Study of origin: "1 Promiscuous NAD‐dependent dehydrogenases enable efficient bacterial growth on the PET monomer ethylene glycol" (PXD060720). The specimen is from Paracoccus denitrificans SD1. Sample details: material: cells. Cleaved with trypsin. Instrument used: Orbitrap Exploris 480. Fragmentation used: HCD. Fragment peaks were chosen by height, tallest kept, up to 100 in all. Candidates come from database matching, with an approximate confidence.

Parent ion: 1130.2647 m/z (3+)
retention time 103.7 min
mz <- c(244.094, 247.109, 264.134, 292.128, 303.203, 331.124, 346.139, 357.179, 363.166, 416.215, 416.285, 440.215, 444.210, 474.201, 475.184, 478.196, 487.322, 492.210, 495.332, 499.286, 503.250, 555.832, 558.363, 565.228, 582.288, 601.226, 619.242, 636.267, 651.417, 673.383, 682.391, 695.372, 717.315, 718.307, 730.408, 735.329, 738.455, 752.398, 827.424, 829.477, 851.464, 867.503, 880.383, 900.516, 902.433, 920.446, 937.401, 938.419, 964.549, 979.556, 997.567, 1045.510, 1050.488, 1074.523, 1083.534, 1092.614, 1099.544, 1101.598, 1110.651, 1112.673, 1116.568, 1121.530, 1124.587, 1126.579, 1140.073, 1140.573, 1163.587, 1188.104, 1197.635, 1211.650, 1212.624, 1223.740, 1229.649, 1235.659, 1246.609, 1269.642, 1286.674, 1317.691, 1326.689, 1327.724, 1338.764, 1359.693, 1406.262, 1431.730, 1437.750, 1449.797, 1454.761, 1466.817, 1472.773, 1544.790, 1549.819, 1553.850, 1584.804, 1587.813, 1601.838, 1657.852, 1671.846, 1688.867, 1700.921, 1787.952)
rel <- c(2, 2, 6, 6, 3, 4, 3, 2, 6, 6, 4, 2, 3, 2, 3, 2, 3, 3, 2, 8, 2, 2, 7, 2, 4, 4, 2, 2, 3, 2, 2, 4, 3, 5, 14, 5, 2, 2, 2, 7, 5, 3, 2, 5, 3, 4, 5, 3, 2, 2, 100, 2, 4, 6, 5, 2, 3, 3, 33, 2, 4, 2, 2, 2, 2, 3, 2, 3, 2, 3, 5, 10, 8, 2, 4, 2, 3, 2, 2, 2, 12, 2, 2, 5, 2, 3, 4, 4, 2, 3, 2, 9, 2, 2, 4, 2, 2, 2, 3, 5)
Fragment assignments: 244.094 [int. QD], 264.134 [a2], 292.128 [b2], 303.203 [y3], 331.124 [int. SQD], 346.139 [b3-NH3], 357.179 [int. QDI], 363.166 [b3], 416.285 [y4], 440.215 [int. PAVGD], 444.210 [int. SQDI], 474.201 [b4-H2O], 475.184 [b4-NH3], 478.196 [int. FSQD], 487.322 [y5], 492.210 [b4], 499.286 [y11++], 555.832 [y12++], 558.363 [y6], 619.242 [b6-NH3], 636.267 [b6], 673.383 [y7], 717.315 [b7-H2O], 718.307 [b7-NH3], 730.408 [y8], 735.329 [b7], 829.477 [y9], 900.516 [y10], 902.433 [b9-H2O], 920.446 [b9], 979.556 [y11-H2O], 997.567 [y11], 1074.523 [b21-H2O++], 1083.534 [b21++], 1099.544 [b11-NH3], 1110.651 [y12], 1116.568 [b11], 1124.587 [p-NH3+++], 1140.073 [b22++], 1140.573 [b22++ isotope], 1188.104 [b23-NH3++], 1211.650 [b12-H2O], 1212.624 [b12-NH3], 1223.740 [y13], 1229.649 [b12], 1269.642 [b13-NH3], 1286.674 [b13], 1327.724 [y27++], 1338.764 [y14], 1437.750 [b15-NH3], 1449.797 [y15-NH3], 1454.761 [b15], 1466.817 [y15], 1553.850 [y16], 1584.804 [b16-NH3], 1601.838 [b16], 1671.846 [b17-NH3], 1688.867 [b17], 1700.921 [y17], 1787.952 [y18]
Candidates, best first:
- QYAESGVGKPVIGPAFSFSQDILPAVGDAALGVK (99%)
Modified residues: none
Formula: C155H242N38O47
Mass error: +0.2 ppm
Explained intensity: 78%
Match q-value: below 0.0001
Protein: Amino acid/amide ABC transporter substrate-binding protein, HAAT family (Pden_5095, A1BCB1)
Taxon: Paracoccus denitrificans
Stretches of unproven order: Q1-Y2, S5-G6, G8-K9, P10-V11, P14-A15, G32-K34